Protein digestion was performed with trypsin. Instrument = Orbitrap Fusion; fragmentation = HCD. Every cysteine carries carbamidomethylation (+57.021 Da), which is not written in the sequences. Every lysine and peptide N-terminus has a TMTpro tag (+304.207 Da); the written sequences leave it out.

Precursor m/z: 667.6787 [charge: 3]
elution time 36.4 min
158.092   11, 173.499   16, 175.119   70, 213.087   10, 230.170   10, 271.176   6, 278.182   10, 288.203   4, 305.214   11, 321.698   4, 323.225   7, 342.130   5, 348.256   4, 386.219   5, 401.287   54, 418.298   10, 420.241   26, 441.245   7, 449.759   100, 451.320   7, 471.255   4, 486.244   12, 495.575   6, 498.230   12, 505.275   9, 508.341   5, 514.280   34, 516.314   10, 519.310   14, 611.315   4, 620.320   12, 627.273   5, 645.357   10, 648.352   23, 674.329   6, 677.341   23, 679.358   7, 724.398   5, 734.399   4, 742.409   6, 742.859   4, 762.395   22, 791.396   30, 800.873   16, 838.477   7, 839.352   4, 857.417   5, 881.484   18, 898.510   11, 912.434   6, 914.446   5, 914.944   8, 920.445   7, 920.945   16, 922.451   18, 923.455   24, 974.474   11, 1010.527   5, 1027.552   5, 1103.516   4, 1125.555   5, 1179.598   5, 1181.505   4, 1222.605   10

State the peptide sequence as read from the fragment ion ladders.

The precursor sits at m/z 667.6787 with charge 3+, so the neutral mass is 2000.014 Da.

In the y series, reading runs from the C-terminus and begins at water plus a proton (19.018):
y1 175.119: +156.101 = R
y2 288.203: +113.084 = L/I
y3 401.287: +113.084 = L/I
y4 516.314: +115.027 = D
y5 645.357: +129.043 = E
y7 898.510: +253.153 = a gap (could be P + R, in either order)
y8 1027.552: +129.042 = E
From the final y ion to the full peptide (MH+): 973.47 = an unread stretch

Take a proton (1.007) as the start and read the b series from the N-terminus:
b1 420.241: +419.234 = D with the terminal +304.21
b2 519.310: +99.069 = V
b3 648.352: +129.042 = E
b4 762.395: +114.043 = N
b6 974.474: +212.079 = a gap (could be D + P, in either order)
b7 1103.516: +129.042 = E

Together the steps give DVEN[212.079]E[253.153]EDLLR, with each open stretch written as its mass. Leu and Ile weigh the same, so both are written L.

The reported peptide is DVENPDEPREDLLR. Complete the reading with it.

The gap of 212.079 is PD, calculated 212.080.
The gap of 253.153 is PR, calculated 253.154.
Peptide mass: 2000.014 Da (calculated).

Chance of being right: 0.99
Assigned peaks: 158.092 -> y1-NH3, 175.119 -> y1, 213.087 -> internal PD, 271.176 -> y2-NH3, 288.203 -> y2, 305.214 -> intact tag, 342.130 -> internal PDE, 401.287 -> y3, 420.241 -> b1, 441.245 -> y7-NH3(2+), 449.759 -> y7(2+), 498.230 -> internal DEPR, 505.275 -> y8-H2O(2+), 514.280 -> y8(2+), 516.314 -> y4, 519.310 -> b2, 611.315 -> y10-H2O(2+), 620.320 -> y10(2+), 645.357 -> y5, 648.352 -> b3, 677.341 -> y11(2+), 724.398 -> internal PREDLL, 734.399 -> a4, 762.395 -> b4, 791.396 -> y13(2+), 800.873 -> b11(2+), 857.417 -> b12(2+), 881.484 -> y7-NH3, 898.510 -> y7, 974.474 -> b6, 1010.527 -> y8-NH3, 1027.552 -> y8, 1103.516 -> b7, 1125.555 -> y9-NH3, 1222.605 -> y10-NH3